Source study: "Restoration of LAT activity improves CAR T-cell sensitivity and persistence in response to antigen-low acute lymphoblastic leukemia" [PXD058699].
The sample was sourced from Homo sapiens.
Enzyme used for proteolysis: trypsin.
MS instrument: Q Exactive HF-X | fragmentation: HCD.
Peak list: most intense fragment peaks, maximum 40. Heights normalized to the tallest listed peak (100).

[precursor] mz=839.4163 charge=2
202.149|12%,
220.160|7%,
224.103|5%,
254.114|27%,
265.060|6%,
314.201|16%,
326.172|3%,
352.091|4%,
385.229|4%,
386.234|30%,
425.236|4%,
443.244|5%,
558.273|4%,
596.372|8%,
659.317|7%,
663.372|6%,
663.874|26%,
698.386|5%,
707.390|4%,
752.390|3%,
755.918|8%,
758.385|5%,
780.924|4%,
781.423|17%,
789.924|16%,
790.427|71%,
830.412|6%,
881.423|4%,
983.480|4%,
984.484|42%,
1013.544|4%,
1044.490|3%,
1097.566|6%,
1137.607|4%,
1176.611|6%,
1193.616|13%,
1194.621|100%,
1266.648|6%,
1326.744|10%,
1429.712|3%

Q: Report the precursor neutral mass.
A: In daltons, 1676.818, from (m/z − 1.00728) × 2.

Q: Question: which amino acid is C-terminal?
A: It is lysine (K).

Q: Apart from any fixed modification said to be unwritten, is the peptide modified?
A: Yes (phosphorylation on S1, a SILAC label on K4 and a SILAC label on K14).

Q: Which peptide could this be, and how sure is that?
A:
- S(ph)PSK(+4)PLPEVTDEYK(+4) - 0.99

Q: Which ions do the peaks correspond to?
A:
* 1194.621 = y10
* 790.427 = parent-H3PO4^2
* 984.484 = y8
* 386.234 = b4-H3PO4
* 254.114 = b3-H3PO4
* 663.874 = y11^2
* 314.201 = y2
* 202.149 = int SK(+4)-H2O
* 1326.744 = y11
* 755.918 = y13^2
* 596.372 = b6-H3PO4
* 220.160 = int SK(+4)
* 659.317 = y5
* 830.412 = parent-H2O^2
* 1097.566 = y9
* 1266.648 = b12-H3PO4
* 265.060 = b2
* 1176.611 = y10-H2O
* 443.244 = y3
* 758.385 = y6
* 698.386 = y12-H2O^2
* 425.236 = y3-H2O
* 707.390 = y12^2
* 558.273 = y4
* 1137.607 = b11-H3PO4
* 352.091 = b3
* 1429.712 = b13-H3PO4
* 326.172 = int PEV

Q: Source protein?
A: Lupus La protein (SSB, P05455), residues 92 to 105.

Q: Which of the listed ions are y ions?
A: y2, y3, y4, y5, y6, y8, y9, y10, y11, y12 and y13.

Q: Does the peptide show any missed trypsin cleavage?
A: None.

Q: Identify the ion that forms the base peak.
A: m/z: 1194.621 | Ion: y10 | Description: the last 10 residues (PLPEVTDEYK), charge 1+